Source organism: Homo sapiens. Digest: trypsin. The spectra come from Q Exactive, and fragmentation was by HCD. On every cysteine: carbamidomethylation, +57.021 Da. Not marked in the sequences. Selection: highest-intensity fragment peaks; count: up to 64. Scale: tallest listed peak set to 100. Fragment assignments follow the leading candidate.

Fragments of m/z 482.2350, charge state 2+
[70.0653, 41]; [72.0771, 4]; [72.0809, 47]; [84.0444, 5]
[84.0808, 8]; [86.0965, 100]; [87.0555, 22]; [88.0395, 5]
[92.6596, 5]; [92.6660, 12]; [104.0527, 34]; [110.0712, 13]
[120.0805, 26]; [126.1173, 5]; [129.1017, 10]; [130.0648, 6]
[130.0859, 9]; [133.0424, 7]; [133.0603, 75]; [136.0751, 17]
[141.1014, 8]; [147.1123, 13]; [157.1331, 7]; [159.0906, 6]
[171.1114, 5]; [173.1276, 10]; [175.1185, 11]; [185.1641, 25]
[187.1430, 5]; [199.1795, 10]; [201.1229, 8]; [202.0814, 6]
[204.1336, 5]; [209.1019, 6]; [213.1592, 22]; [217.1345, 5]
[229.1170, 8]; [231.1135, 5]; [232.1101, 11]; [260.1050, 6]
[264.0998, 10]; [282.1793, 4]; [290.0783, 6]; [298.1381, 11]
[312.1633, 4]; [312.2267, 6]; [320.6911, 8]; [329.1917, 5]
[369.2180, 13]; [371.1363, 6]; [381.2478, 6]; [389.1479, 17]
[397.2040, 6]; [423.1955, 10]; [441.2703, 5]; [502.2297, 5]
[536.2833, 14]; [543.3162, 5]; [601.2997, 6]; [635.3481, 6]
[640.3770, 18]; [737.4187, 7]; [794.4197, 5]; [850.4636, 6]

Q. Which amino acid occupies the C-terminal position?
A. That is asparagine (N).

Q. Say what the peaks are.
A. y1 +N at 133.0603, y2 +M at 264.0998, b2 +LV at 213.1592, b3 +V at 312.2267, b4 +E at 441.2703, b5 +C at 601.2997, a2 at 185.1641, internal VEC-H2O at 371.1363, internal VEC at 389.1479, imm V at 72.0809, imm E-H2O at 84.0444, imm L/I at 86.0965, imm N at 87.0555, imm M at 104.0527, imm C(cam) at 133.0424

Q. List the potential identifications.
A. LVVECVMN (98%)

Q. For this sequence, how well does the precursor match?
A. The expected m/z is 482.2355, making the error -1.1 ppm.